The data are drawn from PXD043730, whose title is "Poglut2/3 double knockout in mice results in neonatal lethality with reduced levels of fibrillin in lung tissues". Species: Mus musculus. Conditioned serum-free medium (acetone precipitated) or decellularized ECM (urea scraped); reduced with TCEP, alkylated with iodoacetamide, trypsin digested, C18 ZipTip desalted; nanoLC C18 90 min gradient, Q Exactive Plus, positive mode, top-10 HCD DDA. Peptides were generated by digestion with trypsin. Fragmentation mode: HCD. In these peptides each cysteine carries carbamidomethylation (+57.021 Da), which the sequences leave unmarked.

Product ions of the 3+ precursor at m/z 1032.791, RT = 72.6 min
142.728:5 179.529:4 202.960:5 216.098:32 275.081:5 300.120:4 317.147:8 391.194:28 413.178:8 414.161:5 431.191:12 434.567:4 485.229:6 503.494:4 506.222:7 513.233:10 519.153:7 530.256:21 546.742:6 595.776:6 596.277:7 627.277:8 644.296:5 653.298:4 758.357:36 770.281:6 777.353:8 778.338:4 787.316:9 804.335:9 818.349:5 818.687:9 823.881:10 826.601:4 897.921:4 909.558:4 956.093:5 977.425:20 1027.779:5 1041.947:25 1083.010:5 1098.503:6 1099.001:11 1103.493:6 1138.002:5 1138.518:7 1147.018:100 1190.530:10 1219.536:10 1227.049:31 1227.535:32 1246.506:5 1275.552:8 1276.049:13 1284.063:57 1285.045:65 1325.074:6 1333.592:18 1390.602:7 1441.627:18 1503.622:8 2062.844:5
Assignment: TNTNVNCPIECFMPLDVQADRDDSRE (high, 99%)
Chemical formula: C125H198N38O48S3; Calculated monoisotopic mass: 3095.3383 Da; Intensity explained: 70%; Cleavages seen: 16 of 25; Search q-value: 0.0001; From protein: Fibronectin (Fn1, P11276); Protein positions: 2452-2477
Labelled peaks:
ion	m/z
y19^2	1147.018
y21^2	1284.063
y13^2	758.357
b2	216.098
y20^2	1227.049
y3	391.194
y17^2	1041.947
b5	530.256
y16^2	977.425
y22^2	1333.592
y21-NH3^2 iso1	1276.049
b4	431.191
y18^2 iso1	1099.001
y14^2	823.881
y10	1190.530
b5-NH3	513.233
b7-NH3	787.316
b7	804.335
y6	777.353
b6-NH3	627.277
b4-H2O	413.178
b3	317.147
y21-NH3^2	1275.552
y10^2 iso1	596.277
y19-NH3^2	1138.518
y23^2	1390.602
y4	506.222
y10^2	595.776
y18^2	1098.503
y22-NH3^2	1325.074
b6	644.296
int. NC	275.081
b4-NH3	414.161
y19-H2O^2	1138.002
y11^2	653.298
b3-NH3	300.120